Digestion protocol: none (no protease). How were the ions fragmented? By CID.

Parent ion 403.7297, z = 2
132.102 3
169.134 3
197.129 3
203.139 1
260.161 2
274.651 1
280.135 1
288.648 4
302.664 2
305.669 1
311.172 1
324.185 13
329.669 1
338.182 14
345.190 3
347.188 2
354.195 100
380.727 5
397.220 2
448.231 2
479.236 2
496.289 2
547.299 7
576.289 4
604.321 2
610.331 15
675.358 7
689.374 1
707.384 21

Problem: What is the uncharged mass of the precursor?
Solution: Subtract 1.00728 from the m/z and multiply the result by 2: 805.445 Da.

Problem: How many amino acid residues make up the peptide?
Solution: It has 8 residues.

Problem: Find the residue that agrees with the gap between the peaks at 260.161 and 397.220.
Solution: Between the peaks lies a gap of 137.059, matching histidine (H), for which the residue mass is 137.059.

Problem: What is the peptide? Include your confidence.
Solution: VPNVHGAL
How sure: confident, 99%
Close rivals: none close

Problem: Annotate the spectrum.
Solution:
m/z 132.102: y1
m/z 169.134: a2
m/z 197.129: b2
m/z 203.139: y2
m/z 260.161: y3
m/z 302.664: b6^2
m/z 305.669: y6^2
m/z 311.172: b3
m/z 329.669: b7-NH3^2
m/z 338.182: b7^2
m/z 354.195: y7^2
m/z 397.220: y4
m/z 448.231: PNVH internal
m/z 496.289: y5
m/z 547.299: b5
m/z 576.289: PNVHGA internal
m/z 604.321: b6
m/z 610.331: y6
m/z 675.358: b7
m/z 707.384: y7

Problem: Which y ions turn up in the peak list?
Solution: y1, y2, y3, y4, y5, y6 and y7.

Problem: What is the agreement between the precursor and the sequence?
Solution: The calculated m/z equals 403.7296; accordingly, the error equals +0.3 ppm.